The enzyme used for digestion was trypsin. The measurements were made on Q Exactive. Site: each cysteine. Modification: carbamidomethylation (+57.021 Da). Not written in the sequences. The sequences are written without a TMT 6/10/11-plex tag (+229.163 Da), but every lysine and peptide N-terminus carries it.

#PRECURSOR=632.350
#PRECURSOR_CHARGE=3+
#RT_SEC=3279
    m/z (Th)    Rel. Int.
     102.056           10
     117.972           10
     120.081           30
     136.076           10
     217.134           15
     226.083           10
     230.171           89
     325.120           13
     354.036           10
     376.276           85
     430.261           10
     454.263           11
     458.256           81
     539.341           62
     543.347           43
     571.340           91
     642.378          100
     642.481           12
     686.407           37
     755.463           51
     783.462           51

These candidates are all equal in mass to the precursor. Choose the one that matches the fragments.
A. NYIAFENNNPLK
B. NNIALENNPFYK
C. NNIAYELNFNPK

It's B: NNIALENNPFYK.

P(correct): 99%
Explained peaks: [(102.056, "imm. E"), (120.081, "imm. F"), (136.076, "imm. Y"), (230.171, "intact tag"), (376.276, "y1"), (430.261, "a2"), (458.256, "b2"), (539.341, "y2"), (543.347, "a3"), (571.340, "b3"), (642.378, "b4"), (686.407, "y3"), (755.463, "b5"), (783.462, "y4")]